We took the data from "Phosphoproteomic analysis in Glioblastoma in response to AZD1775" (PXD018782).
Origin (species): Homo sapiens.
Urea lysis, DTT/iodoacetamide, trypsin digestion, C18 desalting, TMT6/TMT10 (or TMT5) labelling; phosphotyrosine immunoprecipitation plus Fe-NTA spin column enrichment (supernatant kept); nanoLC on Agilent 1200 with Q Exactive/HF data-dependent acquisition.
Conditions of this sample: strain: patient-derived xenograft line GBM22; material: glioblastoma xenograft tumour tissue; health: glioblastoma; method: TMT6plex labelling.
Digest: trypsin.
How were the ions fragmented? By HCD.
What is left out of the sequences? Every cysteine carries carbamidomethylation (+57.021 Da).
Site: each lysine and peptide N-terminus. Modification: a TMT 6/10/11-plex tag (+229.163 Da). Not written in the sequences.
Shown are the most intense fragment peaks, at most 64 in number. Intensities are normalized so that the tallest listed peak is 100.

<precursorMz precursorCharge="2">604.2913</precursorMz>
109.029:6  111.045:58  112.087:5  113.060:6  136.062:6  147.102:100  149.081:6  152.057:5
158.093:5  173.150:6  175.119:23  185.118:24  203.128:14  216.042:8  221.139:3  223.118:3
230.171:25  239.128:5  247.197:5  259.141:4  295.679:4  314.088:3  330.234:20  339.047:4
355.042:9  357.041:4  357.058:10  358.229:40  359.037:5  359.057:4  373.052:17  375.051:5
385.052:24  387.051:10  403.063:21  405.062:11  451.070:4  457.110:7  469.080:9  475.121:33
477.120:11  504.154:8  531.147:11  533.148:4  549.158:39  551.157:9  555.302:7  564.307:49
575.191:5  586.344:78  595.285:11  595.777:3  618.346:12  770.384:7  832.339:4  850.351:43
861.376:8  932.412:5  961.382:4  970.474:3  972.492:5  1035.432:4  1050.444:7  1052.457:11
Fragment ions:
mz,ion
112.09,imm. R-NH3
158.09,y1-NH3
175.12,y1
216.04,imm. Y(ph)
230.17,whole tag
259.14,y2-NH3
330.23,a1
358.23,b1
504.15,internal PYY[+79.9663]
555.30,p-H3PO4 2+
575.19,internal PYY[+79.9663]A
595.29,p-H2O 2+
595.78,p-NH3 2+
618.35,b3
832.34,y6-H2O
850.35,y6
861.38,b4
932.41,b5
Putative IDs: {"QPYY[+79.9663]ATR": "98%"}
Modifications: phosphorylation on Y4
Calculated monoisotopic mass: 1206.5637 Da
Explained intensity: 26%
Bond coverage: 5 of 6
From protein: Tyrosine-protein phosphatase non-receptor type 6 (PTPN6, P29350)
Residues: 211-217
Protein's organism: Homo sapiens
Order not fixed by the main ion series: P2-Y3